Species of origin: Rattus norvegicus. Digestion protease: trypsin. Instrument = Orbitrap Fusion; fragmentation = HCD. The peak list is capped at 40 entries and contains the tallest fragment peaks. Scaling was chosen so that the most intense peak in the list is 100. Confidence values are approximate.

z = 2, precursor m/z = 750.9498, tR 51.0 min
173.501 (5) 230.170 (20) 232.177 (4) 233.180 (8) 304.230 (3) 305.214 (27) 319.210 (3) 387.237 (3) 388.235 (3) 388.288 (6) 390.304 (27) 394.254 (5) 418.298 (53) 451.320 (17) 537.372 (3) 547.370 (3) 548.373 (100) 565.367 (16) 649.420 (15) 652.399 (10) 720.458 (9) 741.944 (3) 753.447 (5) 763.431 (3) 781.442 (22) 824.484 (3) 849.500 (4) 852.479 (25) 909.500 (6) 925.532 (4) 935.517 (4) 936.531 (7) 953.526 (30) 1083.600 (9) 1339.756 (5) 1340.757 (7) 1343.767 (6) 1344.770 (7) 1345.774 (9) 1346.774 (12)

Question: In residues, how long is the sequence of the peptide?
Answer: 8 residues long.

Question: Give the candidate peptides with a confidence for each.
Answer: (tmtpro)-IFSEATPK(tmtpro)
Estimated confidence: almost certain, 99%

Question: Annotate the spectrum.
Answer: 451.32 is y(1) | 548.37 is y(2) | 649.42 is y(3) | 720.46 is y(4) | 849.50 is y(5) | 936.53 is y(6) | 1083.60 is y(7) | 418.30 is b(1) | 565.37 is b(2) | 652.40 is b(3) | 781.44 is b(4) | 852.48 is b(5) | 953.53 is b(6) | 763.43 is b(4)-18 | 935.52 is b(6)-18 | 390.30 is a(1) | 537.37 is a(2) | 753.45 is a(4) | 824.48 is a(5) | 925.53 is a(6) | 741.94 is precursor-18(2+) | 305.21 is whole tag

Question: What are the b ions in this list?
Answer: b1, b2, b3, b4, b5 and b6.

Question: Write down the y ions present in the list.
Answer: y1, y2, y3, y4, y5, y6 and y7.

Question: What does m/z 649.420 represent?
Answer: m/z 649.420 is assigned as y(3), that is, the last 3 residues (TPK), charge 1+.